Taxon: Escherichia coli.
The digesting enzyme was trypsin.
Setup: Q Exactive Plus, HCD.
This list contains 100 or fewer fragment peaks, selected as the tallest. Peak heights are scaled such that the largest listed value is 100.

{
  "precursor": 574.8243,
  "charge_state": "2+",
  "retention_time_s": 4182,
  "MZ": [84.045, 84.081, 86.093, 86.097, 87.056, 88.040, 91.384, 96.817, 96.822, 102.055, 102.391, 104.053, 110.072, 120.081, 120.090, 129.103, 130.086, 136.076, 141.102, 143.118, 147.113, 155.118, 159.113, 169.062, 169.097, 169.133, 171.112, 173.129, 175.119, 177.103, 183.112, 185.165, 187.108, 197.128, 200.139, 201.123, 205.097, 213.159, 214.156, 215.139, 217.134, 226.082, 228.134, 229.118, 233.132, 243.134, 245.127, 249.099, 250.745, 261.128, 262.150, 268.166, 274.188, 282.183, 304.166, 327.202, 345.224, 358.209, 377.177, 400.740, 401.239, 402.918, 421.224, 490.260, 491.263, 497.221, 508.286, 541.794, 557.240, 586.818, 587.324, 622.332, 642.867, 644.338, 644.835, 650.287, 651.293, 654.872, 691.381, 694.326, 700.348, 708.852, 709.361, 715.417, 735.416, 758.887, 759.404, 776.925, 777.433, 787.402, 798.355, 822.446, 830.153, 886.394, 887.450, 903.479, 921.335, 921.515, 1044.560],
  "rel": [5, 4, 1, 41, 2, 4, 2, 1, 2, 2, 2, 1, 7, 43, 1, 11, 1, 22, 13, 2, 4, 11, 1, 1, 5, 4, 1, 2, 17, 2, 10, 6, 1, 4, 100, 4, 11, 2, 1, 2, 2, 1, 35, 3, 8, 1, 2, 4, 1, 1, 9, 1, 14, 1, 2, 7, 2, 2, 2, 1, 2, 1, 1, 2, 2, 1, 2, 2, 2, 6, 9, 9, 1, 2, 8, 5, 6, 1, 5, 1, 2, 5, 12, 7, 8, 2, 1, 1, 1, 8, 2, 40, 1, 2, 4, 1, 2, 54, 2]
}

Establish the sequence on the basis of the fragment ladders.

The precursor is at m/z 574.8243, its charge is 2+, and its neutral mass is 1147.634 Da.

Here is the y series, read from the C-terminus and starting from water plus a proton (19.018):
y1 175.119: +156.101 = R
y2 274.188: +99.069 = V
y3 345.224: +71.036 = A
y4 508.286: +163.062 = Y
y5 622.332: +114.046 = N
y6 735.416: +113.084 = L/I
y7 822.446: +87.030 = S
y8 921.515: +99.069 = V
MH+ - last y ion: 227.13 = perhaps A + R, or L/I + N, or Q + V (order unknown)

b series, reading in from the N-terminus, initial value a proton (1.007):
b2 228.134: +227.127 = perhaps A + R, or L/I + N, or Q + V (order unknown)
b3 327.202: +99.068 = V

From these steps alone: [gap 227.127]VSLNYAVR. L is written for L/I.

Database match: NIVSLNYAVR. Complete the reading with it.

The gap of 227.127 is NI, calculated 227.127.
Total: 1147.635 Da calculated, 1147.634 Da from the precursor.

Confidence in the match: 99%
Peak labels: 200.14 [a2]; 921.52 [y8]; 86.10 [immonium L/I]; 822.45 [y7]; 228.13 [b2]; 136.08 [immonium Y]; 175.12 [y1]; 274.19 [y2]; 183.11 [internal SL-H2O]; 622.33 [y5]; 787.40 [b7-NH3]; 735.42 [y6]; 327.20 [b3]; 185.17 [internal IV-CO]; 169.10 [internal VS-H2O]; 201.12 [internal SL]; 213.16 [internal IV]; 491.26 [y4-NH3]; 508.29 [y4]; 143.12 [internal AV-CO]; 345.22 [y3]; 87.06 [a1]; 173.13 [internal SL-CO]; 171.11 [internal AV]; 187.11 [internal VS]; 159.11 [internal VS-CO]